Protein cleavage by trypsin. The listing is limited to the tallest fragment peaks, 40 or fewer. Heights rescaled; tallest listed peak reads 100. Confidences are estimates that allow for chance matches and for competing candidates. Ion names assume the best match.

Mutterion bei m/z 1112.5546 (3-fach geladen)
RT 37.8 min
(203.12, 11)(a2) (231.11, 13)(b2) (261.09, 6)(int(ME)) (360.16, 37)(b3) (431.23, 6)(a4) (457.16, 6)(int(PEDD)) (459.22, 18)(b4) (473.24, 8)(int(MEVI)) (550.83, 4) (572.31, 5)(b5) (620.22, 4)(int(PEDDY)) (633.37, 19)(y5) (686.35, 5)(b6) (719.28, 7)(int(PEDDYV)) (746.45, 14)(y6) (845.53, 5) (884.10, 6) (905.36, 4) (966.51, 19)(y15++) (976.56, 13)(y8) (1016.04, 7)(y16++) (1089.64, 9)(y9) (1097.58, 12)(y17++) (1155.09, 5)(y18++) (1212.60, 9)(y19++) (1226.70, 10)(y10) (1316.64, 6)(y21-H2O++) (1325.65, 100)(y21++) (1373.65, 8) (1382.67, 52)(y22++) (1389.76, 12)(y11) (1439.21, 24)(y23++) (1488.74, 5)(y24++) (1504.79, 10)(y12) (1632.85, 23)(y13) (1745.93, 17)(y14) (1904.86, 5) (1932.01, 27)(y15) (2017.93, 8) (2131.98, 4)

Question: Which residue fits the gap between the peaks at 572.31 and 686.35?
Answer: The peaks are 114.04 apart, matching asparagine (N) with residue mass 114.04.

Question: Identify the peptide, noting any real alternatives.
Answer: VMEVINPEDDYVWIQDYHLMVLPTFLR
Probability: 99%

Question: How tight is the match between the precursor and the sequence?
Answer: Referenced to the computed m/z of 1112.5542, the error is +0.4 ppm.

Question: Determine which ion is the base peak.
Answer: Identity of m/z 1325.65: y21++ - the last 21 residues (PEDDYVWIQDYHLMVLPTFLR), charge 2+.